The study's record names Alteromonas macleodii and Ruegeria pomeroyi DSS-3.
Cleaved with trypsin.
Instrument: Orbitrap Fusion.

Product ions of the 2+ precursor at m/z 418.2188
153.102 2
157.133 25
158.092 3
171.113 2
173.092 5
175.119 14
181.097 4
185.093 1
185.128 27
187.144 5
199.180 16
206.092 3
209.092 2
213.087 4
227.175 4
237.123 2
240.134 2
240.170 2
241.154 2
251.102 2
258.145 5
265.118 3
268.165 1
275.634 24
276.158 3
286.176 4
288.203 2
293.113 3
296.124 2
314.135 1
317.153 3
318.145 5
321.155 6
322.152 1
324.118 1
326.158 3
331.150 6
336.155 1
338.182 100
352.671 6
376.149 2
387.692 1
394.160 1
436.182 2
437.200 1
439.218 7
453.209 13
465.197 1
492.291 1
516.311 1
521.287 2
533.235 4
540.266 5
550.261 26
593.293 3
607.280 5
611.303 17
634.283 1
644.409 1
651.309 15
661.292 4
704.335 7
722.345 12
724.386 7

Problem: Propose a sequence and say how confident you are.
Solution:
  LATPDYR [high]

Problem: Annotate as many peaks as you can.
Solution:
- 157.133: a2
- 158.092: y1-NH3
- 173.092: int AT
- 175.119: y1
- 185.093: int PD-CO
- 185.128: b2
- 213.087: int PD
- 268.165: b3-H2O
- 275.634: y4++
- 286.176: b3
- 296.124: int TPD-H2O
- 314.135: int TPD
- 317.153: y5-H2O++
- 321.155: y2-NH3
- 326.158: y5++
- 338.182: y2
- 352.671: y6-H2O++
- 376.149: int PDY
- 436.182: y3-NH3
- 453.209: y3
- 533.235: y4-NH3
- 550.261: y4
- 634.283: y5-NH3
- 651.309: y5
- 704.335: y6-H2O
- 722.345: y6

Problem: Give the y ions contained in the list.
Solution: y1, y2, y3, y4, y5 and y6.

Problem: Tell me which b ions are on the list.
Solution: b2 and b3.

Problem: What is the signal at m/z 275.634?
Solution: The ion at m/z 275.634 is y4++, corresponding to the last 4 residues (PDYR), charge 2+.